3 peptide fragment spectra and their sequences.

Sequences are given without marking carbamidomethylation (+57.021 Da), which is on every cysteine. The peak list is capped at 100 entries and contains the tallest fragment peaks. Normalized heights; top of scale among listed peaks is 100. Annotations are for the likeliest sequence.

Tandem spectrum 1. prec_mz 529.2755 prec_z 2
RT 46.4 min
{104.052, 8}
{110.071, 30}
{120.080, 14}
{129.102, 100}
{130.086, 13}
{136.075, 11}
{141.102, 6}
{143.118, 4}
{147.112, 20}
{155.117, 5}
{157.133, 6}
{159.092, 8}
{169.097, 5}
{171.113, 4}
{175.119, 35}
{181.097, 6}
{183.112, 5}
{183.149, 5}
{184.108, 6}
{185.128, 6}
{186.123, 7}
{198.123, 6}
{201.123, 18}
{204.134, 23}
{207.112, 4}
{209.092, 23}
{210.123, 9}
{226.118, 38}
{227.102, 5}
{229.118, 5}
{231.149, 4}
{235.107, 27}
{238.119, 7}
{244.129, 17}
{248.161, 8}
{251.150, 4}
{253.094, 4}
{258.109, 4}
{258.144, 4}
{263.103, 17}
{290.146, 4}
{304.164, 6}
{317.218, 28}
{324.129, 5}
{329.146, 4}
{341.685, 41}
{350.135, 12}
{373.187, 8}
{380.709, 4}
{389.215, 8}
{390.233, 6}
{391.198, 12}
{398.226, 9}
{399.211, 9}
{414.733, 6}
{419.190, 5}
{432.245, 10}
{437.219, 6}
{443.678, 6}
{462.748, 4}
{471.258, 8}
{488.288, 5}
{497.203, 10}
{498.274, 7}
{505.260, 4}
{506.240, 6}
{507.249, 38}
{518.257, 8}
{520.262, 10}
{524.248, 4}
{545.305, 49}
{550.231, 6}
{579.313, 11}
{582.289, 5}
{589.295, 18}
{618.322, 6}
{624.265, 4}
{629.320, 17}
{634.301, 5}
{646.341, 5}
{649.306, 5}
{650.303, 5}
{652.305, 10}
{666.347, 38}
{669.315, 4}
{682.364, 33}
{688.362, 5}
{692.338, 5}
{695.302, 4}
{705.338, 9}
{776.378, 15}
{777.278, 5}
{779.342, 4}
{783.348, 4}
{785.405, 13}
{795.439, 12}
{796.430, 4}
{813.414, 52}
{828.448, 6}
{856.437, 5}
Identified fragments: 147.112: y1 +K | 204.134: y2 +G | 317.218: y3 +L | 432.245: y4 +D | 579.313: y5 +F | 666.347: y6 +S | 813.414: y7 +F | 471.258: y8 2+ +K | 244.129: b2 +DK | 391.198: b3 +F | 129.102: y1-H2O | 130.086: y1-NH3 | 186.123: y2-H2O | 462.748: y8-NH3 2+ | 226.118: b2-H2O | 227.102: b2-NH3 | 373.187: b3-H2O | 520.262: parent-NH3 2+ | 350.135: int. SFD | 497.203: int. FSFD | 120.080: Imm-F
ID: DKFSFDLGK selected as M+1
Probability: 0.90
Runners-up: DFLHGALER, 0.05
Elemental formula: C49H73N11O15
Observed mass: 1056.536 Da (M+1 peak)
Order not fixed by the main ion series: none
Likely co-fragmented peptide: DHASIQMNVAEVDR, charge 3, m/z 528.92; its peaks: 175.119: y1 | 253.094: b2 | 290.146: y2 | 324.129: b3 | 389.215: y3 | 518.257: y4 | 524.248: b5 | 589.295: y5 | 652.305: b6 | 688.362: y6 | 783.348: b7

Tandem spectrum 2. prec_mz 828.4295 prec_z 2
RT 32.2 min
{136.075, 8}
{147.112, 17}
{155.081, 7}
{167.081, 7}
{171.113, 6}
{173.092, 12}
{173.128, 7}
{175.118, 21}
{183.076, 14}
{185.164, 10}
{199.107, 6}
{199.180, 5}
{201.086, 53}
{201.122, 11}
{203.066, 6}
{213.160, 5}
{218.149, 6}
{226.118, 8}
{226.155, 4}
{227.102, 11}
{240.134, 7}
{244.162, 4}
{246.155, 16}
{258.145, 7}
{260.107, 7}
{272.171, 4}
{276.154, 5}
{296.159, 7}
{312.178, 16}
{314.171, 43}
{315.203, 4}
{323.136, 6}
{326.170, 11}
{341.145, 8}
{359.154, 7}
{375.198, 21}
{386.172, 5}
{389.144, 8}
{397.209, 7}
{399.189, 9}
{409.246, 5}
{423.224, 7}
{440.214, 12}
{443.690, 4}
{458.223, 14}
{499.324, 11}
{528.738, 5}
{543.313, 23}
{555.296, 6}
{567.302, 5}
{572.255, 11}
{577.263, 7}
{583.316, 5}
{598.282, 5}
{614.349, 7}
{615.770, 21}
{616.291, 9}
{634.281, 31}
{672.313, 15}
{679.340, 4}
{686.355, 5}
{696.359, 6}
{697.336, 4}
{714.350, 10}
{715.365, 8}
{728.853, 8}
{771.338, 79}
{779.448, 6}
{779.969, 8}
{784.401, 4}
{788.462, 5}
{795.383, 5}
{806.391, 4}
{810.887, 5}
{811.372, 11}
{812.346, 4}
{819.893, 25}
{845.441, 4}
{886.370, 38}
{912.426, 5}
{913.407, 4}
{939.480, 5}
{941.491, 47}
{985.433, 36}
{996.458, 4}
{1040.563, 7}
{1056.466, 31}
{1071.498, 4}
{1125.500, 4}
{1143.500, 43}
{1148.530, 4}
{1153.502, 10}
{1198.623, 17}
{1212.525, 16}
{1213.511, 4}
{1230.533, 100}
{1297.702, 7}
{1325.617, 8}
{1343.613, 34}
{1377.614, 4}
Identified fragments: 147.112: y1 +K | 218.149: y2 +A | 543.313: y5 +PEV | 614.349: y6 +A | 941.491: y9 +PTE | 1040.563: y10 +V | 1198.623: y12 +SA | 1297.702: y13 +V | 359.154: b3 +DDK | 458.223: b4 +V | 616.291: b6 +SA | 715.365: b7 +V | 201.122: y2-NH3 | 341.145: b3-H2O | 440.214: b4-H2O | 598.282: b6-H2O | 795.383: b8-NH3 | 203.066: a2
ID: DDKVSAVPTEAPEVAK
Probability: 0.98
Runners-up: none in contention
Elemental formula: C71H118N18O27
Precursor error: +1.9 ppm
Organism: Mus musculus
Observed mass: 1654.844 Da
Order not fixed by the main ion series: D1-K3, S5-A6, P8-E10, P12-V14
Likely co-fragmented peptide: EALLSSAVDHGSDEAR, charge 2, m/z 828.89; its peaks: 175.118: y1 | 201.086: b2 | 246.155: y2 | 314.171: b3 | 375.198: y3 | 634.281: y6 | 771.338: y7 | 985.433: y9 | 1056.466: y10 | 1143.500: y11 | 1230.533: y12 | 1343.613: y13

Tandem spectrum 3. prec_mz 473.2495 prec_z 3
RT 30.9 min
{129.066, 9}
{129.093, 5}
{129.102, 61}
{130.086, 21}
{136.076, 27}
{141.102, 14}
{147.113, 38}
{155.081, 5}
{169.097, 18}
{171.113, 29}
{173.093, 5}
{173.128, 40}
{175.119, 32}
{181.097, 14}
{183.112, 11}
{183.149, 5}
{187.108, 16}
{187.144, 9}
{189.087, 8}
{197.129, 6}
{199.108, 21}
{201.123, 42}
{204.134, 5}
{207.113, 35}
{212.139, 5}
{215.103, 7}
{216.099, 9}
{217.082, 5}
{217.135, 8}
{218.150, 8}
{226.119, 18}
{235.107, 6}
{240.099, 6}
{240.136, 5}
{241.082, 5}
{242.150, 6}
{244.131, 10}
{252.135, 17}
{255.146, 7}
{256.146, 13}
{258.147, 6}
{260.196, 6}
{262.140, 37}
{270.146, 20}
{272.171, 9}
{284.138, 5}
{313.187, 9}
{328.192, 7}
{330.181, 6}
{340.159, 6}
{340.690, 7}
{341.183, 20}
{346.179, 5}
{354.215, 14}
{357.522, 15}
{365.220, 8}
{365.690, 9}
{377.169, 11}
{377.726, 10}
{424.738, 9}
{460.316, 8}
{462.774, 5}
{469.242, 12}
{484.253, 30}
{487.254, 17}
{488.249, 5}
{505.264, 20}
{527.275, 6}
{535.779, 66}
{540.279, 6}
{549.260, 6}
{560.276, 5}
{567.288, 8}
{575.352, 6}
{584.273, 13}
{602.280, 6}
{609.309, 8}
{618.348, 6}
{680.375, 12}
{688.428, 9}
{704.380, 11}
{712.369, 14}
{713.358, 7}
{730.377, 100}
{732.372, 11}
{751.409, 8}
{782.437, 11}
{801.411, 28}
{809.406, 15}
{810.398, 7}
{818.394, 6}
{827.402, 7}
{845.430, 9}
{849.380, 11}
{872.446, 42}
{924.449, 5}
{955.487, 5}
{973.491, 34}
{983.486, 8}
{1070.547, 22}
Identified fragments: 147.113: y1 +K | 262.140: y2 +D | 377.169: y3 +D | 189.087: y3 2+ | 505.264: y4 +K | 730.377: y6 +PQ | 365.690: y6 2+ | 801.411: y7 +A | 872.446: y8 +A | 973.491: y9 +T | 487.254: y9 2+ | 1070.547: y10 +P | 535.779: y10 2+ | 357.522: y10 3+ | 609.309: y11 2+ +F | 201.123: b2 +IS | 129.102: y1-H2O | 130.086: y1-NH3 | 244.131: y2-H2O | 712.369: y6-H2O | 955.487: y9-H2O | 183.112: b2-H2O | 330.181: b3-H2O | 173.128: a2 | 141.102: int. AP-CO | 155.081: int. TA-H2O | 169.097: int. AP | 171.113: int. PT-CO | 173.093: int. TA | 181.097: int. PT-H2O | 199.108: int. PT | 207.113: int. SF-CO | 226.119: int. PQ | 235.107: int. SF | 240.136: int. AAP | 252.135: int. PTA-H2O | 270.146: int. PTA | 341.183: int. PTAA | 354.215: int. PQK | 469.242: int. PQKD
ID: ISFPTAAPQKDDK
Probability: 0.99
Runners-up: none in contention
Elemental formula: C63H100N16O21
Precursor error: +1.3 ppm
Organism: Mus musculus
Observed mass: 1416.727 Da
Order not fixed by the main ion series: I1-S2, P8-Q9

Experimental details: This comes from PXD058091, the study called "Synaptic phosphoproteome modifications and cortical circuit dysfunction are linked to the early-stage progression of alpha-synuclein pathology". The sample was taken from Mus musculus. Conditions of this sample: strain: C57; material: sensorimotor cortex homogenate; treatment: alpha-synuclein preformed fibrils; time: 3 months post-injection; extract: phosphopeptide enrichment (PolyMAC). The sample was digested using trypsin. For these measurements the instrument was Orbitrap Fusion Lumos and fragmentation was done by HCD.